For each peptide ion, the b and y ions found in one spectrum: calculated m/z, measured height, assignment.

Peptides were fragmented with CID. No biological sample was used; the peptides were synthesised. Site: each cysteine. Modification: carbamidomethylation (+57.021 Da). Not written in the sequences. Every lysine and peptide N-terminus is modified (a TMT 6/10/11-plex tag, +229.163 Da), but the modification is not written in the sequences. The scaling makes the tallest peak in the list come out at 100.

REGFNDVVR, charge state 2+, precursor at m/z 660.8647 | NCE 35
274.187 3 y2
360.206 9 b4++
373.256 84 y3
375.201 2 y6++
386.271 17 b1
403.711 15 y7++
417.227 2 b5++
474.740 31 b6++
488.283 8 y4
515.314 11 b2
524.275 16 b7++
572.335 3 b3
573.809 24 b8++
602.326 5 y5
719.404 2 b4
749.394 2 y6
806.416 21 y7
833.447 7 b5
935.458 24 y8
948.474 100 b6
1047.542 7 b7
1146.610 40 b8

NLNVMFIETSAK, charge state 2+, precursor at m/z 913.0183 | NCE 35
344.213 27 b1
376.276 37 y1
447.313 26 y2
457.297 30 b2
534.345 27 y3
571.340 78 b3
635.393 60 y4
670.409 70 b4
764.435 75 y5
801.449 76 b5
877.519 66 y6
948.517 68 b6
1024.588 80 y7
1061.602 51 b7
1155.628 100 y8
1190.644 60 b8
1254.697 32 y9
1291.692 14 b9
1368.740 42 y10
1378.724 11 b10
1449.761 14 b11
1481.823 27 y11

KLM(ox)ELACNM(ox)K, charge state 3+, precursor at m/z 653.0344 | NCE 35
376.276 33 y1
488.799 67 b4++
545.341 67 b5++
580.859 67 b6++
637.354 33 y3
797.385 33 y4
868.422 100 y5

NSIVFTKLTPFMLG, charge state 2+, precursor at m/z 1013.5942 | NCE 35
344.213 2 b1
431.245 10 b2
544.329 14 b3
564.285 9 y5
624.889 9 b7++
643.398 17 b4
665.333 3 y6
681.431 28 b8++
692.399 2 y10++
731.955 93 b9++
741.933 3 y11++
778.417 1 y7
780.482 5 b10++
790.466 9 b5
798.475 5 y12++
841.991 2 y13++
854.016 59 b11++
891.514 11 b6
919.536 93 b12++
976.078 100 b13++
1135.675 6 y8
1236.722 6 y9
1248.772 8 b7
1361.856 9 b8
1383.791 10 y10
1462.903 30 b9
1482.859 7 y11
1595.943 2 y12
1682.975 4 y13

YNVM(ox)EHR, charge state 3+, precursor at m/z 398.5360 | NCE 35
156.593 15 y2++
175.119 15 y1
294.632 30 y4++
312.178 40 y2
344.166 30 y5++
441.220 75 y3
507.276 100 b2
510.245 20 b6++
588.256 50 y4
606.345 70 b3
882.423 5 b5

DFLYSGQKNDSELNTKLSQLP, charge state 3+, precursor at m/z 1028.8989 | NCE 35
345.197 7 b1
492.266 7 b2
605.350 7 b3
699.395 7 b8++
756.417 7 b9++
768.413 7 b4
813.930 100 b10++
855.445 4 b5
857.446 7 b11++
914.587 7 y6
921.967 22 b12++
978.509 7 b13++
1015.635 4 y7
1035.531 4 b14++
1115.626 4 y16++
1129.678 7 y8
1159.142 7 y17++
1240.673 4 y18++
1242.762 7 y9
1264.684 7 b16++
1297.215 4 y19++
1321.226 4 b17++
1364.742 4 b18++
1370.750 15 y20++
1371.804 7 y10
1428.771 11 b19++
1458.837 15 y11

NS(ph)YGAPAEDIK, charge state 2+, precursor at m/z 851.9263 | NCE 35
344.213 8 b1
376.276 25 y1
489.360 81 y2
511.211 7 b2
604.387 17 y3
674.275 2 b3
680.323 3 y10++
731.296 13 b4
733.429 11 y4
804.466 80 y5
899.386 2 b6
901.519 100 y6
970.423 6 b7
972.556 14 y7
1029.578 36 y8
1099.466 7 b8
1192.641 48 y9
1214.493 40 b9
1327.577 9 b10
1359.640 2 y10